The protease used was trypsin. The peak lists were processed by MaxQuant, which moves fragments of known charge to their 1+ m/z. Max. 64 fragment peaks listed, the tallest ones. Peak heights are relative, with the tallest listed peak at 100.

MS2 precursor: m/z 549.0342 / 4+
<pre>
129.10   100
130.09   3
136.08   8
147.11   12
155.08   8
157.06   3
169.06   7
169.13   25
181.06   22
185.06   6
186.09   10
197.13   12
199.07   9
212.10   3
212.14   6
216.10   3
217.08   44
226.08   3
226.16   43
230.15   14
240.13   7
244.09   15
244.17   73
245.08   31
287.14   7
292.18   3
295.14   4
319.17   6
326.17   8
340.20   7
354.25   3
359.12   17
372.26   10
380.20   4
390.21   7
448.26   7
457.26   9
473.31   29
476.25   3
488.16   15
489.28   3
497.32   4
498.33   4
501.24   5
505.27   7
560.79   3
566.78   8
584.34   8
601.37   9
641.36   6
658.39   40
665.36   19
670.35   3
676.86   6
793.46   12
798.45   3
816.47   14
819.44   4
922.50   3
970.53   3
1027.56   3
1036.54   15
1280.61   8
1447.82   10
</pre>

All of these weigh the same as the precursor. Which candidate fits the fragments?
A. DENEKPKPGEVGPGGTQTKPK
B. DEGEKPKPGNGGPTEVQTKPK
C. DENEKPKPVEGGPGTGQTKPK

Which one? C, DENEKPKPVEGGPGTGQTKPK. The b and y ion matches total 13 for A, 7 for B and 15 for C.

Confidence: 99%
Peaks accounted for: 129.10 is y1-H2O+ | 130.09 is y1-NH3+ | 147.11 is y1+ | 155.08 is internal GP | 169.13 is internal PV-CO | 186.09 is internal GQ | 197.13 is internal PV | 212.10 is internal GGP | 212.14 is internal TK-H2O | 216.10 is internal GTG | 217.08 is a2+ | 226.08 is internal EN-H2O | 226.16 is y2-H2O+ | 230.15 is internal TK | 244.09 is internal EN | 244.17 is y2+ | 245.08 is b2+ | 287.14 is internal TGQ | 292.18 is y5-H2O++ | 326.17 is internal PVE | 354.25 is y3-H2O+ | 359.12 is b3+ | 372.26 is y3+ | 448.26 is y9-H2O++ | 457.26 is y9++ | 473.31 is y4+ | 488.16 is b4+ | 505.27 is y11-H2O++ | 584.34 is y5-NH3+ | 601.37 is y5+ | 641.36 is y6-NH3+ | 658.39 is y6+ | 676.86 is y14++ | 798.45 is y8-H2O+ | 816.47 is y8+ | 970.53 is y10+ | 1027.56 is y11+ | 1280.61 is b12+